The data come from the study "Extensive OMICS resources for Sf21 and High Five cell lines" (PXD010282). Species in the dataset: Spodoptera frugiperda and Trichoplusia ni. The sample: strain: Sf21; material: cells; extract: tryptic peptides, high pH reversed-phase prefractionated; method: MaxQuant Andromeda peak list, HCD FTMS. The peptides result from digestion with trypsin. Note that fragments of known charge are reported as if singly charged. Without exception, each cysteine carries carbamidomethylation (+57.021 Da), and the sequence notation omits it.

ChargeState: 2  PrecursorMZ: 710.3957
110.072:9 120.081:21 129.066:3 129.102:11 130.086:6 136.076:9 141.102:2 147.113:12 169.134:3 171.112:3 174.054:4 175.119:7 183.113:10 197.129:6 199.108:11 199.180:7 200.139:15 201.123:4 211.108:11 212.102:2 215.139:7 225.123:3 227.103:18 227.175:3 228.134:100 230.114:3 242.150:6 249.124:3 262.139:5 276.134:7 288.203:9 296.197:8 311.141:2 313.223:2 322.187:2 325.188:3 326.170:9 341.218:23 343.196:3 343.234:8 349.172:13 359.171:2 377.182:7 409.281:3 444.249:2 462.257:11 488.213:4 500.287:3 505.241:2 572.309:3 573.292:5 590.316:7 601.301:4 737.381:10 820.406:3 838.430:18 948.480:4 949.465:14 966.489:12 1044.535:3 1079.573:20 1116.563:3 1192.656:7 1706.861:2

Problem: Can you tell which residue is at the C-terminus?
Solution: Lysine, i.e. K.

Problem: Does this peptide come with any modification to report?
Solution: No reportable modification.

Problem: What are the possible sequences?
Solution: INILQTFQLSDK
ID confidence: almost certain

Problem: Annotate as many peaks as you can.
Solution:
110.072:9[?] 120.081:21[F immonium] 129.066:3[?] 129.102:11[y1-H2O] 130.086:6[y1-NH3] 136.076:9[?] 141.102:2[?] 147.113:12[y1] 169.134:3[?] 171.112:3[?] 174.054:4[?] 175.119:7[?] 183.113:10[internal-LS-H2O] 197.129:6[?] 199.108:11[?] 199.180:7[internal-IL-CO] 200.139:15[a2] 201.123:4[internal-LS] 211.108:11[b2-NH3] 212.102:2[internal-QT-H2O] 215.139:7[?] 225.123:3[?] 227.103:18[?] 227.175:3[internal-IL] 228.134:100[b2] 230.114:3[internal-QT] 242.150:6[internal-LQ] 249.124:3[internal-TF] 262.139:5[y2] 276.134:7[internal-FQ] 288.203:9[?] 296.197:8[?] 311.141:2[?] 313.223:2[a3] 322.187:2[?] 325.188:3[internal-LQT-H2O] 326.170:9[?] 341.218:23[b3] 343.196:3[internal-LQT] 343.234:8[?] 349.172:13[y3] 359.171:2[internal-QTF-H2O] 377.182:7[internal-QTF] 409.281:3[?] 444.249:2[y4-H2O] 462.257:11[y4] 488.213:4[?] 500.287:3[?] 505.241:2[internal-QTFQ] 572.309:3[y5-H2O] 573.292:5[y5-NH3] 590.316:7[y5] 601.301:4[?] 737.381:10[y6] 820.406:3[?] 838.430:18[y7] 948.480:4[y8-H2O] 949.465:14[y8-NH3] 966.489:12[y8] 1044.535:3[?] 1079.573:20[y9] 1116.563:3[?] 1192.656:7[y10] 1706.861:2[?]

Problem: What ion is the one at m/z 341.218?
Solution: The peak at m/z 341.218 comes from b3, that is, the first 3 residues (INI), charge 1+.